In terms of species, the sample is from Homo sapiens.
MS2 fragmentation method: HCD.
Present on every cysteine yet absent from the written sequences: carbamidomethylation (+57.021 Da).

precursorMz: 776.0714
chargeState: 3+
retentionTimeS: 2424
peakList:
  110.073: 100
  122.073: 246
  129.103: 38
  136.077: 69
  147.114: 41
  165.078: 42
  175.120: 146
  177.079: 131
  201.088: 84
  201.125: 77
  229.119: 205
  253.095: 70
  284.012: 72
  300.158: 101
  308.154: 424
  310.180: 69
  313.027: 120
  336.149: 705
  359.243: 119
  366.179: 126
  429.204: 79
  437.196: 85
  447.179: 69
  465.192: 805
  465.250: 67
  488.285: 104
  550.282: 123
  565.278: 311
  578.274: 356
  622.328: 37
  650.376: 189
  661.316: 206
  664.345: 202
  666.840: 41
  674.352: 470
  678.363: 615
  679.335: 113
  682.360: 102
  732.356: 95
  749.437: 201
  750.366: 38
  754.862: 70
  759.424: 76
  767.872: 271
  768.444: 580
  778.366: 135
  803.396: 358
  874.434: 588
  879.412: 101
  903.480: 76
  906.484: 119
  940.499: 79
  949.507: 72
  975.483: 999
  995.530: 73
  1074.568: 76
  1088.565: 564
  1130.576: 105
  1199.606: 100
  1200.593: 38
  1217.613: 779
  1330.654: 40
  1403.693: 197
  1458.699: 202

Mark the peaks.
110.073: imm H, 175.120: y1+, 201.088: b2+, 359.243: y3+, 429.204: y8-NH3++, 488.285: y4+, 674.352: y6+, 768.444: b7-H2O+, 803.396: y7+, 874.434: y8+, 906.484: b8-NH3+, 975.483: y9+, 1088.565: y10+, 1199.606: y11-H2O+, 1200.593: y11-NH3+, 1217.613: y11+, 1403.693: y12+

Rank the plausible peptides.
AELRSTKHWELTAEGEEIAR (99%)

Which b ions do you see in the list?
b2.

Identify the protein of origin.
Phenylalanine--tRNA ligase alpha subunit (FARSA, Q9Y285), residues 53 to 72.

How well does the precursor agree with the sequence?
+9.0 ppm, based on a calculated m/z of 776.0644.